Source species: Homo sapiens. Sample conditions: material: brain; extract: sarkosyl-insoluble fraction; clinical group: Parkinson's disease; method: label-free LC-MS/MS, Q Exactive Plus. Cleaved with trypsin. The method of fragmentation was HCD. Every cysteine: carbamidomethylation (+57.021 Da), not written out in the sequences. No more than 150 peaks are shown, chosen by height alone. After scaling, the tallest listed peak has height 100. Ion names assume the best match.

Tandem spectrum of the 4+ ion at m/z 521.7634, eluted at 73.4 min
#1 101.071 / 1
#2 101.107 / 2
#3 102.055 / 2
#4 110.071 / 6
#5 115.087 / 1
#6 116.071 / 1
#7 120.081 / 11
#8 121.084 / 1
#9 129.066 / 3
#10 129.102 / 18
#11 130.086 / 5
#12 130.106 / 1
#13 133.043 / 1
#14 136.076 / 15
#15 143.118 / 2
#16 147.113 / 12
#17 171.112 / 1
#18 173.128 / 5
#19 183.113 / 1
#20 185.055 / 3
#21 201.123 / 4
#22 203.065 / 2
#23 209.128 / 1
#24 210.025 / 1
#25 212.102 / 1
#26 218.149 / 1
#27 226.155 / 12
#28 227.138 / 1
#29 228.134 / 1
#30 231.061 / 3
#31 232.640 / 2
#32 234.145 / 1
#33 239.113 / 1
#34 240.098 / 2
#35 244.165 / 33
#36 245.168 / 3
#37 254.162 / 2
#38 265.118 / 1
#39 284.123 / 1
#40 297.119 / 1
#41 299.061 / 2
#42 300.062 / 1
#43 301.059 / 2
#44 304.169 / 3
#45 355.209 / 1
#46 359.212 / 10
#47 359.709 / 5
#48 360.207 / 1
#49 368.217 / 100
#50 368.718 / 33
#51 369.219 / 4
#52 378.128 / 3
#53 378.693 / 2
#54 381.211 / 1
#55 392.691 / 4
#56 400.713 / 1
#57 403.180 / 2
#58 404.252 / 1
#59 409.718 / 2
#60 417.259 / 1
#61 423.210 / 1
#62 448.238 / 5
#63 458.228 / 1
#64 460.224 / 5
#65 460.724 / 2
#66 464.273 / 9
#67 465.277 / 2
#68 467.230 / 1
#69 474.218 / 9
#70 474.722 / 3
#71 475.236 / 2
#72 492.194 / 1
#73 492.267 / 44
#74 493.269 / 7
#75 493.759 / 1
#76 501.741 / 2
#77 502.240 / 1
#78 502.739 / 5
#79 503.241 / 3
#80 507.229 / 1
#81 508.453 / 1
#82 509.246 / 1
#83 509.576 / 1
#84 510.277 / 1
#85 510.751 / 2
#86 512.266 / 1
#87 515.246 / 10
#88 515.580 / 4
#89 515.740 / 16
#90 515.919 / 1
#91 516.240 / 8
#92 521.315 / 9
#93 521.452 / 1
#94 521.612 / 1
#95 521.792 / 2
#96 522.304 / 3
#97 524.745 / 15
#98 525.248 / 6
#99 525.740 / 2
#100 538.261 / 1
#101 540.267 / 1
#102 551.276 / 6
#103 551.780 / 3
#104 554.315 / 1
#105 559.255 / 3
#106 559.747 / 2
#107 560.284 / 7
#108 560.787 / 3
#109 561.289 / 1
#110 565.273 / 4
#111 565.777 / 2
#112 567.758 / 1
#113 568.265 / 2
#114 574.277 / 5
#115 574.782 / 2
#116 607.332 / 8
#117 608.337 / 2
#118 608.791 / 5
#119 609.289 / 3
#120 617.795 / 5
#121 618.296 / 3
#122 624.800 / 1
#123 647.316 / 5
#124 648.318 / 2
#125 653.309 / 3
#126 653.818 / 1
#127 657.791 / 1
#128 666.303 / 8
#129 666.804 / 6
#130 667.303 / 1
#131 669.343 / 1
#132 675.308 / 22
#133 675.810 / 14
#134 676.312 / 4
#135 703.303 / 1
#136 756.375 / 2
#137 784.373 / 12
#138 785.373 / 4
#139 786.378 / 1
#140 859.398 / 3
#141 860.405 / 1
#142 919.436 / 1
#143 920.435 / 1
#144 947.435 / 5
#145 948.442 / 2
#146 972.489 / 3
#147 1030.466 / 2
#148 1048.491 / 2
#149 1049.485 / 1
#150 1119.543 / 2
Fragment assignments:
y1 +K: 147.113
y2 +P: 244.165
y6++: 368.217
b2 +DD: 231.061
b3 +F: 378.128
b5 +LR: 647.316
b6 +H: 784.373
b6++: 392.691
b7 +Y: 947.435
b7++: 474.218
b8 +T: 1048.491
b8++: 524.745
b9++ +V: 574.277
b10++ +S: 617.795
b11++ +D: 675.308
y1-H2O: 129.102
y1-NH3: 130.086
y2-H2O: 226.155
y2-NH3: 227.138
y6-H2O++: 359.212
b8-H2O: 1030.466
b8-H2O++: 515.740
b9-H2O++: 565.273
b10-H2O++: 608.791
b11-H2O++: 666.303
a2: 203.065
a6: 756.375
a7: 919.436
internal TV-CO: 173.128
internal TV-H2O: 183.113
internal TV: 201.123
internal TH: 239.113
internal PR: 254.162
internal YT: 265.118
internal PRT: 355.209
internal TVSD: 403.180
internal FLR: 417.259
internal PRTH: 492.267
internal FLRH: 554.315
immonium K: 101.107
immonium H: 110.071
immonium F: 120.081
immonium Y: 136.076
immonium F M+1: 121.084
y1-H2O M+1: 130.106
y2 M+1: 245.168
y6++ M+1: 368.718
y6++ M+2: 369.219
b7++ M+1: 474.722
internal PRTH M+1: 493.269
b8-H2O++ M+1: 516.240
b8++ M+1: 525.248
b9-H2O++ M+1: 565.777
b9++ M+1: 574.782
b10-H2O++ M+1: 609.289
b10++ M+1: 618.296
b5 M+1: 648.318
b11-H2O++ M+1: 666.804
b11-H2O++ M+2: 667.303
b11++ M+1: 675.810
b11++ M+2: 676.312
b6 M+1: 785.373
b6 M+2: 786.378
a7 M+1: 920.435
b7 M+1: 948.442
b8 M+1: 1049.485
Best match: DDFLRHYTVSDPRTHPK
Chance of being right: 99%
Other candidates: none in contention
Mods: none
Molecular formula: C92H138N28O28
Precursor mass error: +0.5 ppm
Backbone bonds with an ion: 11 of 16
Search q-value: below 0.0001
Protein match: Sorting nexin-15 (SNX15, Q9NRS6)
Species: Homo sapiens
Neutral mass: 2083.024 Da
Stretches of unproven order: L4-R5, P12-H15